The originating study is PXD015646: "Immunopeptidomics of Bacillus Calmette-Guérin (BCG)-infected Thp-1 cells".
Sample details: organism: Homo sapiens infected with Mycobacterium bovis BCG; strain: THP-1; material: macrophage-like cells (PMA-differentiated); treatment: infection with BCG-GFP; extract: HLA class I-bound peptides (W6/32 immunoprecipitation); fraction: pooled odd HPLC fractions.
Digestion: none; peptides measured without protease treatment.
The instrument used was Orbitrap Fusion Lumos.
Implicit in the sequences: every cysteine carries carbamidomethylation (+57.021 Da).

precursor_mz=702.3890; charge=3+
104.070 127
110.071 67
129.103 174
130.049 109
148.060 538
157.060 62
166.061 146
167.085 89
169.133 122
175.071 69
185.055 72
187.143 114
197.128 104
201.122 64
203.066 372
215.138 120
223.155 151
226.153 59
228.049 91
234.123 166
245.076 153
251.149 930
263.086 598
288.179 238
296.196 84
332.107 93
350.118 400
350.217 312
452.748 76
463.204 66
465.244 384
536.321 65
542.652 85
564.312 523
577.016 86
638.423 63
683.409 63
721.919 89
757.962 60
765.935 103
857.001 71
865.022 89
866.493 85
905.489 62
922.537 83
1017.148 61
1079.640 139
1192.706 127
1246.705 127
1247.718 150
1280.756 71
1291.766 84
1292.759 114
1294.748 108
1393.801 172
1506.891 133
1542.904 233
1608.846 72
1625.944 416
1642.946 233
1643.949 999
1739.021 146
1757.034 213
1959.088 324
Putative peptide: LHVDVPKDLTKPVVTISDE
Posterior probability: 0.99
Other contenders: none
Chemical formula: C94H157N23O31
Calculated mass: 2104.1416 Da
Intensity explained: 54%
Cleavages seen: 11 of 18
From protein: Small ribosomal subunit protein uS10m (MRPS10, P82664)
Location: 50-68
Measured neutral mass: 2104.145 Da
Explained peaks: b2 (251.149); y2 (263.086); y1 (148.060); b5 (564.312); y3 (350.118); b4 (465.244); internal-SD (203.066); b3 (350.217); b15 (1642.946); y2-H2O (245.076); a2 (223.155); b11 M+1 (1247.718); b11 (1246.705); internal-VP-CO (169.133); internal-LT (215.138); internal-LT-CO (187.143); y1-H2O (130.049); internal-VP (197.128); y3-H2O (332.107); b13++ (721.919); internal-PVV (296.196); b8++ (452.748); internal-SD-H2O (185.055); internal-SD-CO (175.071); imm. H (110.071); y4 (463.204); internal-VT (201.122); internal-PKDLTK (683.409); internal-PK (226.153)